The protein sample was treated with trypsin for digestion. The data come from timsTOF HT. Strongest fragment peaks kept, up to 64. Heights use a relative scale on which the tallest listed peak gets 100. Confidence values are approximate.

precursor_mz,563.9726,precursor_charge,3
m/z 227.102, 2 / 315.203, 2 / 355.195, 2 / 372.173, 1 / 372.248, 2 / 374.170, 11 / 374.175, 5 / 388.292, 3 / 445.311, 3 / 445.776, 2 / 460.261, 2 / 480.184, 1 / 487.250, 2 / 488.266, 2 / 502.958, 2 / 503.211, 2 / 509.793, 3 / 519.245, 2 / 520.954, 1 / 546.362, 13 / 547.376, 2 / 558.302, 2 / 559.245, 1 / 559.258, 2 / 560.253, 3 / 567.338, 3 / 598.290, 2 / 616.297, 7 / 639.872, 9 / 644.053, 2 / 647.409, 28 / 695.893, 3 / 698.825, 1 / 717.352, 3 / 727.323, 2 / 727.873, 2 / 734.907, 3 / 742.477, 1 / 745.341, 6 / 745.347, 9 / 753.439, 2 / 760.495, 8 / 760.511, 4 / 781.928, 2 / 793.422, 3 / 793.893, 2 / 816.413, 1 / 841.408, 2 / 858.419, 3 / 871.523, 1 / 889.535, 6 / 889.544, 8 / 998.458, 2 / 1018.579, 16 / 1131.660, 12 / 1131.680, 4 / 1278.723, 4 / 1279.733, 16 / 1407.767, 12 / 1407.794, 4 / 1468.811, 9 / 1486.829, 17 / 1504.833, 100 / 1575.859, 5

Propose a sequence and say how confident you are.
NAPEFIEEITTGLKK
Chance of being right: 99%

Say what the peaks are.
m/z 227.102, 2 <internal PE> / 315.203, 2 <y6-H2O++> / 355.195, 2 <?> / 372.173, 1 <?> / 372.248, 2 <?> / 374.170, 11 <internal PEF> / 374.175, 5 <?> / 388.292, 3 <y3> / 445.311, 3 <y4> / 445.776, 2 <?> / 460.261, 2 <?> / 480.184, 1 <?> / 487.250, 2 <?> / 488.266, 2 <?> / 502.958, 2 <?> / 503.211, 2 <?> / 509.793, 3 <y9++> / 519.245, 2 <internal EFIE> / 520.954, 1 <?> / 546.362, 13 <y5> / 547.376, 2 <?> / 558.302, 2 <precursor-NH3+++> / 559.245, 1 <b5> / 559.258, 2 <?> / 560.253, 3 <?> / 567.338, 3 <?> / 598.290, 2 <?> / 616.297, 7 <internal PEFIE> / 639.872, 9 <y11++> / 644.053, 2 <?> / 647.409, 28 <y6> / 695.893, 3 <?> / 698.825, 1 <?> / 717.352, 3 <?> / 727.323, 2 <?> / 727.873, 2 <?> / 734.907, 3 <?> / 742.477, 1 <y7-H2O> / 745.341, 6 <internal PEFIEE> / 745.347, 9 <?> / 753.439, 2 <?> / 760.495, 8 <y7> / 760.511, 4 <?> / 781.928, 2 <?> / 793.422, 3 <?> / 793.893, 2 <?> / 816.413, 1 <?> / 841.408, 2 <?> / 858.419, 3 <?> / 871.523, 1 <y8-H2O> / 889.535, 6 <y8> / 889.544, 8 <?> / 998.458, 2 <?> / 1018.579, 16 <y9> / 1131.660, 12 <y10> / 1131.680, 4 <?> / 1278.723, 4 <y11> / 1279.733, 16 <?> / 1407.767, 12 <y12> / 1407.794, 4 <?> / 1468.811, 9 <?> / 1486.829, 17 <y13-H2O> / 1504.833, 100 <y13> / 1575.859, 5 <y14>

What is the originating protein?
Cytosol non-specific dipeptidase (D1632_15225, A0A3M7L834), residues 267 to 281.

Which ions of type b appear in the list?
b5.

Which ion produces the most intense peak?
That peak, m/z 1504.833, is y13: the last 13 residues (PEFIEEITTGLKK), charge 1+.